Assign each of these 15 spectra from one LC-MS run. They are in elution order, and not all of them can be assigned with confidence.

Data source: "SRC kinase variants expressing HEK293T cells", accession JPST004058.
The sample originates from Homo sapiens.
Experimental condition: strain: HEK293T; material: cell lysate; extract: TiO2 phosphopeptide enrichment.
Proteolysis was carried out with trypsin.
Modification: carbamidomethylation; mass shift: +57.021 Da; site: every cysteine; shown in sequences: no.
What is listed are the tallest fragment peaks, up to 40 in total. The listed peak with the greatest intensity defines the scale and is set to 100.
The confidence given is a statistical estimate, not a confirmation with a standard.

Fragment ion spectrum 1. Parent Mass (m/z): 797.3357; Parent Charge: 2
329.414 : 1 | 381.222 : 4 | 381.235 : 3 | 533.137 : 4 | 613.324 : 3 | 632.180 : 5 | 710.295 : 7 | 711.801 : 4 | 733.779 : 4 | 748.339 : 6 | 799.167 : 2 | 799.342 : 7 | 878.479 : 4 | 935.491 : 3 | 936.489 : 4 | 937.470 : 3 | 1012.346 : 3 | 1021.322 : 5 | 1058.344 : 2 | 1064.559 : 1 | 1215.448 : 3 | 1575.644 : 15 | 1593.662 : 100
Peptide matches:
1. GNY[+79.9663]DEGFGHRPHK | 0.90
Fragment annotation: 381.222 -> y3, 711.801 -> y11^2, 748.339 -> parent-H3PO4^2, 878.479 -> y7, 935.491 -> y8, 1064.559 -> y9, 1593.662 -> parent

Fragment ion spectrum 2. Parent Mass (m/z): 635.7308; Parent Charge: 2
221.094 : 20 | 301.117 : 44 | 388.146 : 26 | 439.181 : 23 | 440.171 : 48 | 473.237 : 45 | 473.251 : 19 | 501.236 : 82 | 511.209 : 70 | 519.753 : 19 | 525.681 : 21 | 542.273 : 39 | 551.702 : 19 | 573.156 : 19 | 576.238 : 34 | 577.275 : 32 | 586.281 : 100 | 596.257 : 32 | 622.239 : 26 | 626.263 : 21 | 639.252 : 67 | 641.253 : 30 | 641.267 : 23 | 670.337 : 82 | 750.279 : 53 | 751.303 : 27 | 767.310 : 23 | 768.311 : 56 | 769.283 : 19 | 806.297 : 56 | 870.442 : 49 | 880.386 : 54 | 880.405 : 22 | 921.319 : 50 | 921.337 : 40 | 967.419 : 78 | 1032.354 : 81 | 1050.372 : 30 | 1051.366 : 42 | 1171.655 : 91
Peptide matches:
1. GYEDDDY[+79.9663]VSK | 0.90
Fragment annotation: 221.094 -> b2, 525.681 -> y8^2, 576.238 -> y4, 806.297 -> y6, 921.319 -> y7, 1032.354 -> y8-H2O, 1050.372 -> y8

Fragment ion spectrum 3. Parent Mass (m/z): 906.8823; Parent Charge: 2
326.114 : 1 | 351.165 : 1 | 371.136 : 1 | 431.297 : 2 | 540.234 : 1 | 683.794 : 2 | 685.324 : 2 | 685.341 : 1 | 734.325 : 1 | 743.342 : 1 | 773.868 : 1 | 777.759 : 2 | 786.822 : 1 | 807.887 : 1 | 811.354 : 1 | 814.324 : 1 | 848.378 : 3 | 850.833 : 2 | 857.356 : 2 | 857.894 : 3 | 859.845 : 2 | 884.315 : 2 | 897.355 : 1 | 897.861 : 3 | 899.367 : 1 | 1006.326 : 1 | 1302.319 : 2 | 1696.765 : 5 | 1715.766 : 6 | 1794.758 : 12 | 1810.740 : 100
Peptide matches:
1. ESEPAEEVKQEADS[+79.9663]GK | 0.60
2. something else | 0.40
Fragment annotation: 371.136 -> y3, 685.341 -> y13-H3PO4^2, 734.325 -> y13^2, 857.894 -> parent-H3PO4^2, 897.861 -> parent-H2O^2

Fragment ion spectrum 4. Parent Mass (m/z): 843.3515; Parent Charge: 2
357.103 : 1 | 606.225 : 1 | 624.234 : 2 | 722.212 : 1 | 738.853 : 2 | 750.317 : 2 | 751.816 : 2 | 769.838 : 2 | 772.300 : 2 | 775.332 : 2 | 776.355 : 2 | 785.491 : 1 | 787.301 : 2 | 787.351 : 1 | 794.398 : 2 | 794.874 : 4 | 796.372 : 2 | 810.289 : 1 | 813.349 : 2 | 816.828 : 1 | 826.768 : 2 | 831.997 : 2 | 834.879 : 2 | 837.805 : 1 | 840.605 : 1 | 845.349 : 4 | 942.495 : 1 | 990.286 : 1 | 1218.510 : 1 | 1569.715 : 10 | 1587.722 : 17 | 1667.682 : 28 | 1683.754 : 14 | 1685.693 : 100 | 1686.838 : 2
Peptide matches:
1. EGHGSSS[+79.9663]FDRELER | 0.30
2. EGHGSS[+79.9663]SFDRELER | 0.20
3. EGHGS[+79.9663]SSFDRELER | 0.05
4. something else | 0.45
These differ only in where the modification sits.
Fragment annotation (top candidate): 624.234 -> b7-H3PO4, 722.212 -> b7, 750.317 -> y12^2, 1218.510 -> y9, 1685.693 -> parent

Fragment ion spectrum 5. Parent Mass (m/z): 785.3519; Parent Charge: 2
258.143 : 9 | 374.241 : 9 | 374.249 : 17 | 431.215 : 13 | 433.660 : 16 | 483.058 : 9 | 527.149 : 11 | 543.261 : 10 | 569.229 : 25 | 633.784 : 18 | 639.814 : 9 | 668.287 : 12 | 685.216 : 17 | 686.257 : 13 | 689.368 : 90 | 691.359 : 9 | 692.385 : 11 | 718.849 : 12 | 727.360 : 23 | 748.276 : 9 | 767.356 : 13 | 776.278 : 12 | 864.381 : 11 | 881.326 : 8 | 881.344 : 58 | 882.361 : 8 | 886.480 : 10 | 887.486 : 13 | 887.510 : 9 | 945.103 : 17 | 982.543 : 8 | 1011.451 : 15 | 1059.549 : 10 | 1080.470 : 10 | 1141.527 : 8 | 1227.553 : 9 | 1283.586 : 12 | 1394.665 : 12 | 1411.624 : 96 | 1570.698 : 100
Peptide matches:
1. SAQGS[+79.9663]SSPVPSMVQK | 0.65
2. SAQGSSS[+79.9663]PVPSMVQK | 0.10
3. SAQGSS[+79.9663]SPVPSMVQK | 0.10
4. something else | 0.15
These differ only in where the modification sits.
Fragment annotation (top candidate): 258.143 -> y2-NH3, 374.241 -> y3, 543.261 -> internal PSMVQ, 633.784 -> y12-NH3^2, 685.216 -> b7, 689.368 -> y6, 881.344 -> b9, 1059.549 -> y10, 1283.586 -> y12, 1411.624 -> y13

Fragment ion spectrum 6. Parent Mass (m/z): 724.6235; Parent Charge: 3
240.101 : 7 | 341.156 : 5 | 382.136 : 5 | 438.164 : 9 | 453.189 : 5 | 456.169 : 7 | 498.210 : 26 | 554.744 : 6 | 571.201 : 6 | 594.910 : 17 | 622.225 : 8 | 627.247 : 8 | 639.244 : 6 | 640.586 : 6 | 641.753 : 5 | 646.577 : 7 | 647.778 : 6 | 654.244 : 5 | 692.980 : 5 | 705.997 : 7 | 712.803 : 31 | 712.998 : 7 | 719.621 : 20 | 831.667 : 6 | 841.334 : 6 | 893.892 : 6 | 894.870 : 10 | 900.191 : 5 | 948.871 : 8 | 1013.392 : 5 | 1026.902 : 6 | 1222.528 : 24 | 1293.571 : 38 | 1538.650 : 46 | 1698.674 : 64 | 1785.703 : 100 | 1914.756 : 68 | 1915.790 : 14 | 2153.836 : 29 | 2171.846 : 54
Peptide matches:
1. EQESCNMANIREY[+79.9663]YER | 0.55
2. EQESCNMANIREYY[+79.9663]ER | 0.45
These differ only in where the modification sits.
Fragment annotation (top candidate): 240.101 -> b2-H2O, 456.169 -> b4-H2O, 498.210 -> y6^2, 554.744 -> y7^2, 712.803 -> y10^2, 841.334 -> y12-NH3^2, 948.871 -> y14-H2O^2, 1013.392 -> y15-NH3^2, 1222.528 -> y8, 1293.571 -> y9, 1538.650 -> y11, 1698.674 -> y12, 1785.703 -> y13, 1914.756 -> y14, 2171.846 -> parent

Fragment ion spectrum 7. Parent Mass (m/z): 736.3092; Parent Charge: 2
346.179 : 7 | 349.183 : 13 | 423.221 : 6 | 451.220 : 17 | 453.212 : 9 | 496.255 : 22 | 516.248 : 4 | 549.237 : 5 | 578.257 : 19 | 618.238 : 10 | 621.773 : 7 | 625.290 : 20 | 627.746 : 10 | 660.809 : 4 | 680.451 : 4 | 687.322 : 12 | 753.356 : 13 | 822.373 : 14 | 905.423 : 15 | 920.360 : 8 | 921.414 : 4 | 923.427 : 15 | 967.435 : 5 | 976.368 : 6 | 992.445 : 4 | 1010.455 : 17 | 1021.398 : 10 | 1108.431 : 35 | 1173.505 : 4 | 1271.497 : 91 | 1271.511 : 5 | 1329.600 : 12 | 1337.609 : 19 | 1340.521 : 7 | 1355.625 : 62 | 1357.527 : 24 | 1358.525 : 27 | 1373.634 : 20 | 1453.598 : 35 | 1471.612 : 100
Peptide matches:
1. LSYSTS[+79.9663]QEFSSR | 0.99
Fragment annotation: 346.179 -> b3-H2O, 349.183 -> y3, 423.221 -> a4, 451.220 -> b4, 496.255 -> y4, 625.290 -> y5, 627.746 -> y10-NH3^2, 687.322 -> parent-H3PO4^2, 753.356 -> y6, 822.373 -> y7-H3PO4, 920.360 -> y7, 923.427 -> y8-H3PO4, 976.368 -> b8, 1010.455 -> y9-H3PO4, 1021.398 -> y8, 1108.431 -> y9, 1173.505 -> y10-H3PO4, 1271.497 -> y10, 1340.521 -> y11-H2O, 1358.525 -> y11, 1471.612 -> parent

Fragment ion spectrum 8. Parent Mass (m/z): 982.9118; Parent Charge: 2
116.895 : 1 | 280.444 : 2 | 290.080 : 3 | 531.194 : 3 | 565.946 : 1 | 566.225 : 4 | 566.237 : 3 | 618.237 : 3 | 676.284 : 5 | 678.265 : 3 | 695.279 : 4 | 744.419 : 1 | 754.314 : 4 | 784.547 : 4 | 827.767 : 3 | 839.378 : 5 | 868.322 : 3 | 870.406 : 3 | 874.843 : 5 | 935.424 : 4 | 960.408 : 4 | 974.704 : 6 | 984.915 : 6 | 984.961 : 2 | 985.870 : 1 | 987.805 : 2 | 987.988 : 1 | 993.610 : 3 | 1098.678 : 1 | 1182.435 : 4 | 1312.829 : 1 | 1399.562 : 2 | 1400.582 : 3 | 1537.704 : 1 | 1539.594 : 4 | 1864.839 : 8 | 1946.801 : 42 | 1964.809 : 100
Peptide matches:
1. ECYLEGDQTSLY[+79.9663]HAAK | 0.45
2. ECYLEGDQTS[+79.9663]LYHAAK | 0.30
3. ECYLEGDQT[+79.9663]SLYHAAK | 0.10
These differ only in where the modification sits.
Fragment annotation (top candidate): 290.080 -> b2, 566.225 -> b4, 695.279 -> b5, 1399.562 -> y12, 1539.594 -> b12, 1964.809 -> parent

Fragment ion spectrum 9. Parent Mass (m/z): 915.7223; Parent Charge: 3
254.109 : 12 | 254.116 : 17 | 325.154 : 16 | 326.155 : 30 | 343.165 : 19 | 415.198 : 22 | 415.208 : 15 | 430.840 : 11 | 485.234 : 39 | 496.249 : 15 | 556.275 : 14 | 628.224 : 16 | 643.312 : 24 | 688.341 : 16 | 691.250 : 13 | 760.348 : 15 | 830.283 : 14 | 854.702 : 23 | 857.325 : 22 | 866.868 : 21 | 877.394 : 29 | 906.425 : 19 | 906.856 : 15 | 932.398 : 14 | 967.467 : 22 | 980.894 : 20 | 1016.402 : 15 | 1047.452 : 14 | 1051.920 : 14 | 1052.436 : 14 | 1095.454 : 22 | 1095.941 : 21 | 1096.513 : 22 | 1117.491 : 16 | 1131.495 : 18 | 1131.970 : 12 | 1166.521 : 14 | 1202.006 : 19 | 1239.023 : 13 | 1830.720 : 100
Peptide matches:
1. [+42.0106]-AASAAAASAAAASAASGS[+79.9663]PGPGEGS[+79.9663]AGGEKR | 0.30
2. [+42.0106]-AASAAAASAAAASAAS[+79.9663]GSPGPGEGS[+79.9663]AGGEKR | 0.10
3. [+42.0106]-AASAAAASAAAAS[+79.9663]AASGSPGPGEGS[+79.9663]AGGEKR | 0.05
4. [+42.0106]-AASAAAASAAAASAAS[+79.9663]GS[+79.9663]PGPGEGSAGGEKR | 0.05
5. something else | 0.50
These differ only in where the modification sits.
Fragment annotation (top candidate): 254.116 -> b3-H2O, 325.154 -> b4-H2O, 343.165 -> b4, 485.234 -> b6, 556.275 -> b7, 643.312 -> b8, 857.325 -> y18-H2O^2, 980.894 -> y21^2, 1016.402 -> y22^2, 1051.920 -> y23^2, 1095.454 -> y24^2, 1117.491 -> y26-H3PO4^2, 1202.006 -> y27^2

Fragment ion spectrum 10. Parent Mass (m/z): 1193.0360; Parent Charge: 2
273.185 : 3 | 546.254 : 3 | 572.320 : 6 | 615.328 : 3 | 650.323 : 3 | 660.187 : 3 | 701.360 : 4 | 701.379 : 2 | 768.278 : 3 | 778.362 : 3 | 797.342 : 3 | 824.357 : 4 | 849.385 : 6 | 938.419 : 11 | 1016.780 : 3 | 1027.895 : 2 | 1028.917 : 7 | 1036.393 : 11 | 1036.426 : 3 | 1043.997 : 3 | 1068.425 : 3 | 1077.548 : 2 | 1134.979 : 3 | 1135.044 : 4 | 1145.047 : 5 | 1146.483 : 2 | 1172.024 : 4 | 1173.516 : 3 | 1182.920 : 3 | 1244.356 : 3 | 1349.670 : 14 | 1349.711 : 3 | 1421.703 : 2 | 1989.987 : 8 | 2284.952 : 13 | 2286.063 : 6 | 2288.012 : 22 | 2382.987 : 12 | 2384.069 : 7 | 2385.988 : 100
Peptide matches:
1. [+42.0106]-S[+79.9663]GEPGQTSVAPPPEEVEPGSGVR | 0.55
2. something else | 0.45
Fragment annotation: 572.320 -> y6, 701.360 -> y7, 938.419 -> b10-H3PO4, 1036.393 -> b10, 1349.670 -> y13, 1989.987 -> y20

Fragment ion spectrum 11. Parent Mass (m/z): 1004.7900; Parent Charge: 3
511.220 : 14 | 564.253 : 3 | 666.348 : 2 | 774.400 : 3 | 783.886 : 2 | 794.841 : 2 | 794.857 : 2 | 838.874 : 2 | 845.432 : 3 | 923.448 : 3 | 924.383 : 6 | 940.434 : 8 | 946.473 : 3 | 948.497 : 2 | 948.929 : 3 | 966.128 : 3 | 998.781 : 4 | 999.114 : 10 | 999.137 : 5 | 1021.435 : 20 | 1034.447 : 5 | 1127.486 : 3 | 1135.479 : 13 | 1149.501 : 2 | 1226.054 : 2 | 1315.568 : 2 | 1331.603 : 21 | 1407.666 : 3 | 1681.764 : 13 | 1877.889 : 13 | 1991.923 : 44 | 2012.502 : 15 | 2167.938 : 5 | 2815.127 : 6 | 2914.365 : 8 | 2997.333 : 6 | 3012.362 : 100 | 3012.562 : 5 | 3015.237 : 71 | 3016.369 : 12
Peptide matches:
1. HGGSPQPLATT[+79.9663]PLSQEPVNPPSEAS[+79.9663]PTR | 0.75
2. HGGSPQPLATT[+79.9663]PLSQEPVNPPSEASPT[+79.9663]R | 0.10
3. HGGSPQPLATT[+79.9663]PLSQEPVNPPS[+79.9663]EASPTR | 0.05
4. something else | 0.10
These differ only in where the modification sits.
Fragment annotation (top candidate): 511.220 -> y9^2, 564.253 -> b6, 774.400 -> b8, 794.857 -> y14^2, 845.432 -> b9, 923.448 -> y9-H3PO4, 924.383 -> y8, 946.473 -> b10, 998.781 -> parent-H2O^3, 999.114 -> parent-NH3^3, 1021.435 -> y9, 1127.486 -> b11, 1135.479 -> y10, 1331.603 -> y12, 1681.764 -> b16, 1877.889 -> b18, 1991.923 -> b19, 2167.938 -> y19, 3012.362 -> parent

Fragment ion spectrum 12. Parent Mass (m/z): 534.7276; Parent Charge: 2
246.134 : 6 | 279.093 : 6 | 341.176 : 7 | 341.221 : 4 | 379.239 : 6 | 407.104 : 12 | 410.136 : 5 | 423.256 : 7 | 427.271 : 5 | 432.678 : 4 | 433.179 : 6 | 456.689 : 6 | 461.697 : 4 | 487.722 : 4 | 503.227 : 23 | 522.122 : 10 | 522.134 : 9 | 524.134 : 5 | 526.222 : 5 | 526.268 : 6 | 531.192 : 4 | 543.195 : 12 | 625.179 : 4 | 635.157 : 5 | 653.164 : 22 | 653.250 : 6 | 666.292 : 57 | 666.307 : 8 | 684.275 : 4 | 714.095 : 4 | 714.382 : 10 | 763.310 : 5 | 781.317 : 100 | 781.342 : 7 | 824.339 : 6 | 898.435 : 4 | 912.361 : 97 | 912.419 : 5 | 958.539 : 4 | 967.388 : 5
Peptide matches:
1. GVMDYY[+79.9663]LK | 0.90
2. GVMDY[+79.9663]YLK | 0.05
These differ only in where the modification sits.
Fragment annotation (top candidate): 407.104 -> internal YY[+79.9663], 410.136 -> internal MDY, 456.689 -> y6^2, 503.227 -> y3, 526.222 -> parent-NH3^2, 666.292 -> y4, 763.310 -> y5-H2O, 781.317 -> y5, 912.361 -> y6

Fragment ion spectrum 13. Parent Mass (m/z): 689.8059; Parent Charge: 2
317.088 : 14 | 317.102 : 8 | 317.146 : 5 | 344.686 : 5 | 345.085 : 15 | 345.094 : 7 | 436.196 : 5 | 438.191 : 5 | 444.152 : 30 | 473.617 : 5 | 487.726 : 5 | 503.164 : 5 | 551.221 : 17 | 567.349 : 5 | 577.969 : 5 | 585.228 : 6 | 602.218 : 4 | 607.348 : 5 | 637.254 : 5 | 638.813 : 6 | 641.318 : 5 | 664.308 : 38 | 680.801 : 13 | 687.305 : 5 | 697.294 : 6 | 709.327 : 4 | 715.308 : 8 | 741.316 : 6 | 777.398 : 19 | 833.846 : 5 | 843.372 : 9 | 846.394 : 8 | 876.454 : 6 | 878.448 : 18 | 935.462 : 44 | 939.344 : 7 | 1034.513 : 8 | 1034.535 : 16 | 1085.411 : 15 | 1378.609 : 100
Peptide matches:
1. TY[+79.9663]VGTLLDCTR | 0.99
Fragment annotation: 317.088 -> a2, 345.085 -> b2, 436.196 -> y3, 444.152 -> b3, 551.221 -> y4, 602.218 -> b5, 664.308 -> y5, 680.801 -> parent-H2O^2, 697.294 -> b6-H2O, 715.308 -> b6, 777.398 -> y6, 878.448 -> y7, 935.462 -> y8, 1034.535 -> y9, 1378.609 -> parent

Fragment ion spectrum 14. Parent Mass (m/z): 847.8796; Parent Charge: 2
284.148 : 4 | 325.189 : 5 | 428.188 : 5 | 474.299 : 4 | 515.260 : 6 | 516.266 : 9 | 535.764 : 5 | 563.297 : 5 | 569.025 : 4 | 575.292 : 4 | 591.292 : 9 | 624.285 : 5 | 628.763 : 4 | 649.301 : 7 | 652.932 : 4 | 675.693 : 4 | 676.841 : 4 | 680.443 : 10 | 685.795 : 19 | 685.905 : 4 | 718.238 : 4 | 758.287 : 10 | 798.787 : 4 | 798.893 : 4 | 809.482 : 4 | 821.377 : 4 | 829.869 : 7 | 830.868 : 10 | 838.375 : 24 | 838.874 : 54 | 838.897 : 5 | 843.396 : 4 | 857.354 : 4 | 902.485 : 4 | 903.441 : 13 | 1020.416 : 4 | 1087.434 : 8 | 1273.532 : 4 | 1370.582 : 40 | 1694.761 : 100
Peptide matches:
1. QPVPWETVY[+79.9663]PGADR | 0.90
Fragment annotation: 325.189 -> b3, 515.260 -> y5, 591.292 -> b5-NH3, 628.763 -> y10-NH3^2, 685.795 -> y11^2, 758.287 -> y6, 798.893 -> parent-H3PO4^2, 821.377 -> b7-NH3, 838.874 -> parent-H2O^2, 857.354 -> y7, 1087.434 -> y9, 1273.532 -> y10, 1370.582 -> y11, 1694.761 -> parent

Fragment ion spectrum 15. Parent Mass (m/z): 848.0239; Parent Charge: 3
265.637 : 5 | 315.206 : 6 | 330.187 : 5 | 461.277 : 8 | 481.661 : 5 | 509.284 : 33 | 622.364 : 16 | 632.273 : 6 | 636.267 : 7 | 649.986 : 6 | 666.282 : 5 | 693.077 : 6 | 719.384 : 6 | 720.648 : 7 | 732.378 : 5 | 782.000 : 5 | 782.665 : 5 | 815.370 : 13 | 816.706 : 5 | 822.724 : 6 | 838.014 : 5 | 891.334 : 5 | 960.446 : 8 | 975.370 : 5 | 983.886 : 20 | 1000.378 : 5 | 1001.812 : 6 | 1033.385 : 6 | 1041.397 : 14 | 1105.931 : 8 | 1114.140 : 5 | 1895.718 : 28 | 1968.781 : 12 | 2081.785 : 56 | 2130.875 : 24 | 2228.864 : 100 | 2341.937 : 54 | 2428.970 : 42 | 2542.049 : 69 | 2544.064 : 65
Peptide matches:
1. LSIFDANESGFES[+79.9663]Y[+79.9663]EALPQHK | 0.90
Fragment annotation: 461.277 -> b4, 509.284 -> y4, 622.364 -> y5, 632.273 -> y10-H3PO4^2, 815.370 -> parent-H3PO4^3, 891.334 -> y14^2, 960.446 -> b9-NH3, 975.370 -> y16-NH3^2, 983.886 -> y16^2, 1041.397 -> y17^2, 1105.931 -> y18-H2O^2, 1895.718 -> y15, 2081.785 -> y17, 2228.864 -> y18, 2341.937 -> y19, 2428.970 -> y20, 2542.049 -> parent